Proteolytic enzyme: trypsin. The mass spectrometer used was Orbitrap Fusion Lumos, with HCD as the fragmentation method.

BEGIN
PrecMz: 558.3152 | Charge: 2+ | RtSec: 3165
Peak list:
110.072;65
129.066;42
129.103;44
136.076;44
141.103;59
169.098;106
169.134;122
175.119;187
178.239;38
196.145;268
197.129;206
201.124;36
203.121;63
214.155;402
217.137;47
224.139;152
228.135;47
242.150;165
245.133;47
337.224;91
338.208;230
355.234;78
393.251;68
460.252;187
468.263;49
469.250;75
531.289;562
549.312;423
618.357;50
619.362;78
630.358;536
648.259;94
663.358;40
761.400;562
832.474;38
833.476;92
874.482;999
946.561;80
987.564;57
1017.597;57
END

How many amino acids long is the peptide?
It has 10 residues.

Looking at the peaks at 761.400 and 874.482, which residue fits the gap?
Taking the difference yields 113.082, in agreement with leucine or isoleucine (L/I), residue mass 113.084.

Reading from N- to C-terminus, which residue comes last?
It is arginine (R).

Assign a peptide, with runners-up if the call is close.
QILMVAGVER [0.99]

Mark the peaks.
y1 (175.119) | y4 (460.252) | y5 (531.289) | y6 (630.358) | y7 (761.400) | y8 (874.482) | y9 (987.564) | b2 (242.150) | b3 (355.234) | b2-H2O (224.139) | b3-H2O (337.224) | b3-NH3 (338.208) | b4-H2O (468.263) | b4-NH3 (469.250) | a2 (214.155) | precursor-H2O^2 (549.312) | internal-AG (129.066) | internal-LM-CO (217.137) | internal-VAG (228.135) | internal-LM (245.133)

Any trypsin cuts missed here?
No missed cleavages.